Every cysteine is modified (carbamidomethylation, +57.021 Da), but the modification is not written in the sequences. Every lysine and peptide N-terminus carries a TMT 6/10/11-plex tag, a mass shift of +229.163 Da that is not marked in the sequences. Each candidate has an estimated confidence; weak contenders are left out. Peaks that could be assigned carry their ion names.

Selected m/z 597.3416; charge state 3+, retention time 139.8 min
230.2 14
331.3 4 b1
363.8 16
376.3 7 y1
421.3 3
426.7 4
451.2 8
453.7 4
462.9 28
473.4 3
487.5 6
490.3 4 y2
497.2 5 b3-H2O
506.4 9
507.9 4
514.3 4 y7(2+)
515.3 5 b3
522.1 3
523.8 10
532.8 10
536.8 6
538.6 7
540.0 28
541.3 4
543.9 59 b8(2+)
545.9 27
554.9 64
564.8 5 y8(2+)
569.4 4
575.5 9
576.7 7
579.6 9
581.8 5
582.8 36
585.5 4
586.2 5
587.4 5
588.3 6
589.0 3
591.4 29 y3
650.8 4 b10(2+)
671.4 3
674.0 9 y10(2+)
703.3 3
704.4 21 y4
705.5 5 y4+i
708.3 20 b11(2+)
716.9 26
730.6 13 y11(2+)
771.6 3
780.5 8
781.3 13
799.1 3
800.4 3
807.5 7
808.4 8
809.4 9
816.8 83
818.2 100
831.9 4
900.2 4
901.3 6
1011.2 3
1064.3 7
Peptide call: TLAFTSVDLTNK with a sodium ion in place of a proton (+21.982 Da) (unlocalised) (40%); alternatively anything else (60%)

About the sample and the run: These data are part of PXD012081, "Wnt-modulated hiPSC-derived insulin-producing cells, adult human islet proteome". Sampled organism(s): Homo sapiens. Sample conditions: run type: fraction series; material: hiPSC-derived pancreatic endocrine cells and adult pancreatic islets (mixed in TMT pool); extract: basic pH reversed-phase peptide fraction. Peptides were produced with trypsin as the protease. For these measurements the instrument was Orbitrap Fusion and fragmentation was done by CID. Fragment tolerance: 0.5 m/z.